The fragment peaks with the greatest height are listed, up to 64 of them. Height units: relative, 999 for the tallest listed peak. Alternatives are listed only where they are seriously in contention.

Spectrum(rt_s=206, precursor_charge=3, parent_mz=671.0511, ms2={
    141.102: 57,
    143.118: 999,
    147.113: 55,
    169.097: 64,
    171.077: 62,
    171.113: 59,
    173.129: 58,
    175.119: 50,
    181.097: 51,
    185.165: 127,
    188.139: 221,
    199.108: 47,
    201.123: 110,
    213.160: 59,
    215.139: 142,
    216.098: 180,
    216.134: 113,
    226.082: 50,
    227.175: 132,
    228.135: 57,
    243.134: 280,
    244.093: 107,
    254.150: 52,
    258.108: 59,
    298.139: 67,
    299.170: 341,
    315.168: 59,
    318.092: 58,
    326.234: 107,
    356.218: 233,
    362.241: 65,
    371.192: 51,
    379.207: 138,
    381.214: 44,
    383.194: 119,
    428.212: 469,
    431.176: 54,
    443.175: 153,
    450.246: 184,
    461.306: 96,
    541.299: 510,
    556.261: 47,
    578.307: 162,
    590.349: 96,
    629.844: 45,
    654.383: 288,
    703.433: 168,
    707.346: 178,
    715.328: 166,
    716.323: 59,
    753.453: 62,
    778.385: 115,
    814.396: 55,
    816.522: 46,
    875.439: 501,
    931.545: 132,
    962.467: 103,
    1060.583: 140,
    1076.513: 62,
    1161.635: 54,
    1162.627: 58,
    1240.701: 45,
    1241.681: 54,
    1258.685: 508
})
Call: (cam)-IQEIIVPTEDIIEVSKK (high, 90%)
PTMs: carbamidomethylation on the N-terminus; Chemical formula: C90H155N21O30; Mass error: +3.3 ppm; Explained intensity: 65%; Cleavages seen: 15 of 16; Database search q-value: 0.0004; Protein match: Transcription termination/antitermination protein NusG (nusG, P55976); Taxon: Helicobacter pylori; Precursor neutral mass: 2010.131 Da; Order not shown by the fragments: S15-K16
Matched peaks: 143.118 -> a1 | 147.113 -> y1 | 171.113 -> b1 | 181.097 -> int(PT-H2O) | 185.165 -> int(IV-CO) | 188.139 -> int(SK-CO) | 199.108 -> int(PT) | 213.160 -> int(IV) | 215.139 -> int(EI-CO) | 216.134 -> int(SK) | 227.175 -> int(II) | 243.134 -> int(EI) | 258.108 -> int(QE) | 299.170 -> b2 | 356.218 -> int(EII) | 362.241 -> y3 | 371.192 -> int(QEI) | 428.212 -> b3 | 443.175 -> int(PTED) | 461.306 -> y4 | 541.299 -> b4 | 556.261 -> int(PTEDI) | 590.349 -> y5 | 629.844 -> y11^2 | 654.383 -> b5 | 703.433 -> y6 | 753.453 -> b6 | 816.522 -> y7 | 931.545 -> y8 | 1060.583 -> y9 | 1161.635 -> y10 | 1241.681 -> y11-NH3 | 1258.685 -> y11

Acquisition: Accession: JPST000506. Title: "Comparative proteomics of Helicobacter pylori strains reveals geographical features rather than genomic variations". Sample details: organism: Helicobacter pylori. Proteins were subjected to digestion with trypsin.